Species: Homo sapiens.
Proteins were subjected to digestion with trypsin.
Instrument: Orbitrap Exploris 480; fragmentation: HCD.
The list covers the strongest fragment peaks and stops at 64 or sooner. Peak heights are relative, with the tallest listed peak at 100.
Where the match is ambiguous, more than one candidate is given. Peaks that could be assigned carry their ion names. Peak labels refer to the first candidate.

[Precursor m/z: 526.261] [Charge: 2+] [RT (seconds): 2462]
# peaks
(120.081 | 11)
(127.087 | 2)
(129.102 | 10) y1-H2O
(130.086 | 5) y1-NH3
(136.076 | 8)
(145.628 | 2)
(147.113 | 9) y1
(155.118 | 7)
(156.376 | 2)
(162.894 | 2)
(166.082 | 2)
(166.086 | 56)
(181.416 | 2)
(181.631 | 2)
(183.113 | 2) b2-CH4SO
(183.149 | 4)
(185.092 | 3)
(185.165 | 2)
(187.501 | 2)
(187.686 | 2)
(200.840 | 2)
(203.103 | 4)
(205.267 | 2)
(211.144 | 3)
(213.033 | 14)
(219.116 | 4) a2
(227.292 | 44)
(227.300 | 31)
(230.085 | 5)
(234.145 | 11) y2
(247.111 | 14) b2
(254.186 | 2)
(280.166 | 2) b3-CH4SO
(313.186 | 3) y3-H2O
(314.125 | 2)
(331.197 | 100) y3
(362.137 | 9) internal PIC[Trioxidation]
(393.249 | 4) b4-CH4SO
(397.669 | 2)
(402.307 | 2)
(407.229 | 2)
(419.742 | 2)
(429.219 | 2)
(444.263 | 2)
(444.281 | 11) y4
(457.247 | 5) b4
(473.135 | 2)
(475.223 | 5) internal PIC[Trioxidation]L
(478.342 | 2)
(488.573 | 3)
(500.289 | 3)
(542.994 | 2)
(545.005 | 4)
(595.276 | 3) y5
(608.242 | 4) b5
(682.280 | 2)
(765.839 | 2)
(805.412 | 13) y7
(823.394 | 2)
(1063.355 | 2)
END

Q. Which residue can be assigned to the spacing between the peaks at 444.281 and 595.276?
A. The two peaks differ by 150.995; this matches cysteine (C) with trioxidation, residue mass 150.994.

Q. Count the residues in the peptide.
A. Number of residues: 9.

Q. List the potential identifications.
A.
  VM[Oxidation]PIC[Trioxidation]LPSK, probability 0.90

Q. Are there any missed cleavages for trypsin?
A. Zero missed sites.

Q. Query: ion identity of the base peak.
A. mz=331.197; ion=y3; description=the last 3 residues (PSK), charge 1+

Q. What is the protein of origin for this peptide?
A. Haptoglobin (HP, P00738), residues 262 to 270; it is shared, with other genes numbering 1.

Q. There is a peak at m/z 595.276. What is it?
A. The signal at m/z 595.276 corresponds to y5, namely the last 5 residues (CLPSK), charge 1+.